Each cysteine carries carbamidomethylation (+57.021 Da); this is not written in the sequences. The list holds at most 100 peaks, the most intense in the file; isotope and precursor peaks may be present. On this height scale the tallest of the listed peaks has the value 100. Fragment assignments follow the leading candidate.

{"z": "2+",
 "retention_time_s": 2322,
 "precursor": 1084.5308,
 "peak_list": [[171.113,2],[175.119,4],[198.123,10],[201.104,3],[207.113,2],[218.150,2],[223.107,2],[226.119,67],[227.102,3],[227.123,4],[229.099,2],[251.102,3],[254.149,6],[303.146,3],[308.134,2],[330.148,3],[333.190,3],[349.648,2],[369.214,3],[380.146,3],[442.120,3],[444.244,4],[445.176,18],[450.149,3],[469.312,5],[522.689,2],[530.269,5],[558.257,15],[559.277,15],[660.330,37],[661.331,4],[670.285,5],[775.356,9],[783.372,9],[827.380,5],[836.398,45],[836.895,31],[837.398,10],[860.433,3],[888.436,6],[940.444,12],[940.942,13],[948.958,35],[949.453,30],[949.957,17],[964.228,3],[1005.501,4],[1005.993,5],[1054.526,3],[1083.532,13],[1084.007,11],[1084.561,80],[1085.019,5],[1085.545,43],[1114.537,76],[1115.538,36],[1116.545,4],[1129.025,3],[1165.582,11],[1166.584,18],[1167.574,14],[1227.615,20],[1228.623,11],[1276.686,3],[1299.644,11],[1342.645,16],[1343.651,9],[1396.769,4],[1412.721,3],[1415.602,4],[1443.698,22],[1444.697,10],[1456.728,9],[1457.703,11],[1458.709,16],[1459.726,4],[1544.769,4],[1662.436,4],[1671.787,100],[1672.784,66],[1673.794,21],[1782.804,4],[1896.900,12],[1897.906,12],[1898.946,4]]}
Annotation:
y1 175.119
y3 333.190
y5 559.277
y6 660.330
y7 775.356
y8 888.436
y10 1114.537
y11 1227.615
y12 1342.645
y13 1443.698
y15 1671.787
y15^2+ 836.398
y17 1896.900
y17^2+ 948.958
y18^2+ 1005.501
b4 369.214
b10 1054.526
y16-NH3 1782.804
y17-NH3^2+ 940.444
b3-H2O 254.149
internal-PQ-CO 198.123
internal-PM-CO 201.104
internal-PQ 226.119
internal-PE 227.102
internal-PM 229.099
internal-PMT 330.148
internal-PMTD 445.176
internal-PMTDL 558.257
internal-PQPMTD 670.285
internal-PQ M+1 227.123
y6 M+1 661.331
y15^2+ M+1 836.895
y15^2+ M+2 837.398
y17-NH3^2+ M+1 940.942
y17^2+ M+1 949.453
y17^2+ M+2 949.957
y10 M+1 1115.538
y10 M+2 1116.545
y11 M+1 1228.623
y12 M+1 1343.651
y13 M+1 1444.697
y15 M+1 1672.784
y15 M+2 1673.794
y17 M+1 1897.906
Proposed sequence: ASIPQPMTDLPELDTPESAR
Estimated confidence: 99%
Close rivals: none in contention
Mods: none
Calculated monoisotopic mass: 2167.0467 Da
Intensity explained: 71%
Cleavages seen: 14 of 19
Protein: Protein transport protein Sec24A (SEC24A, O95486)
Protein's organism: Homo sapiens
Residues whose order the peaks leave open: A1-S2, P6-M7, P11-E12, P16-E17, S18-A19

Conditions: This sample is of Homo sapiens origin. Recorded for this sample: run type: fraction series; strain: Hep3B; material: cells; health: hepatocellular carcinoma; method: Q Exactive, data-dependent LC-MS/MS; fraction: fraction 2. Ions fragmented via HCD.